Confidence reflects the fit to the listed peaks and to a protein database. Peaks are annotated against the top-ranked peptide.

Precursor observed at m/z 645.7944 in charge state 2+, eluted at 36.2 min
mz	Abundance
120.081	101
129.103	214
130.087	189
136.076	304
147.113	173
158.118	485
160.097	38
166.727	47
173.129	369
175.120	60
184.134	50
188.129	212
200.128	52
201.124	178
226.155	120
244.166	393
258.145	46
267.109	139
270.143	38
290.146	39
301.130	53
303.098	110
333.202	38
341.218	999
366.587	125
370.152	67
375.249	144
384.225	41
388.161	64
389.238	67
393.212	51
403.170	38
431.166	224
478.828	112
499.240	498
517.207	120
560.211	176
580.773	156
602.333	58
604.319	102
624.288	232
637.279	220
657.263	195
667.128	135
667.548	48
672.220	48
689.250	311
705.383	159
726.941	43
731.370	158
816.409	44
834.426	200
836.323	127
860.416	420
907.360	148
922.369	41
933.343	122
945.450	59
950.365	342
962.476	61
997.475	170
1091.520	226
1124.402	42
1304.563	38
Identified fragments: 147.113 (y1 +K); 244.166 (y2 +P); 341.218 (y3 +P); 602.333 (y5 +FN); 731.370 (y6 +E); 860.416 (y7 +E); 997.475 (y8 +H); 499.240 (y8++); 580.773 (y9++ +Y); 431.166 (b3 +[Carbamyl]-SYH); 560.211 (b4 +E); 689.250 (b5 +E); 836.323 (b6 +F); 950.365 (b7 +N); 129.103 (y1-H2O); 130.087 (y1-NH3); 226.155 (y2-H2O); 933.343 (b7-NH3); 403.170 (a3); 922.369 (a7); 637.279 (parent-NH3++); 267.109 (internal-HE); 301.130 (internal-YH); 120.081 (immonium F); 136.076 (immonium Y)
Sequence: [Carbamyl]-SYHEEFNPPK (0.99)
Calculated monoisotopic mass: 1289.5677 Da
Precursor mass error: +5.1 ppm
Explained intensity: 57%
Species: Homo sapiens
Order not fixed by the main ion series: none

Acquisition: Sampled organism(s): Homo sapiens. Sample conditions: run type: fraction series; strain: HEK293; material: cells; dose: 25 µg peptide; fraction: 02. Digestion of the proteins employed trypsin. Fragmentation | HCD.